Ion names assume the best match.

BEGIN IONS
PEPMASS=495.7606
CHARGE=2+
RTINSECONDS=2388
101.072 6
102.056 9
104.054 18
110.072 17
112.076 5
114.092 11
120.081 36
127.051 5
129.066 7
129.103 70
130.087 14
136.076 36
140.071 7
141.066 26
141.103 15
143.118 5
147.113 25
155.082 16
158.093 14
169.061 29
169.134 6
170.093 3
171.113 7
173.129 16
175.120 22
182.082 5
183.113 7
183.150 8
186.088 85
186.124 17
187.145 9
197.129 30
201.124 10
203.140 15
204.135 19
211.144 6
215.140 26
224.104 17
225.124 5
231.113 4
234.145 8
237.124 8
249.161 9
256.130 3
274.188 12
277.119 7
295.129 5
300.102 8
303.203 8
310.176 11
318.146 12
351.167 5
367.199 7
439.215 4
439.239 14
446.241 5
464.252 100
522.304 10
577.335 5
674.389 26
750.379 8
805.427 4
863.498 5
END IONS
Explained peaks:
104.054 imm M
129.103 y1-H2O
130.087 y1-NH3
136.076 imm Y
147.113 y1
158.093 a2
169.061 b2-NH3
186.088 b2
300.102 b3-NH3
310.176 y2
318.146 int. PGY
367.199 y3
439.239 int. MPLP
446.241 y4-H2O
464.252 y4
577.335 y5
674.389 y6
805.427 y7
Top candidate: ANMPLPGYK (confidence 0.99)
Error: +6.3 ppm
Explained intensity: 50%
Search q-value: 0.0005
Source protein: Plastin-3 (PLS3, F7AGA5)
Position in protein: 44-52
Precursor neutral mass: 989.507 Da
Cleavage: one end was not made by the enzyme

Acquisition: In terms of species, the sample is from Equus caballus. Conditions of this sample: material: synovial fluid; extract: ProteoMiner depleted. Digest: trypsin. Note that the instrument was Q Exactive.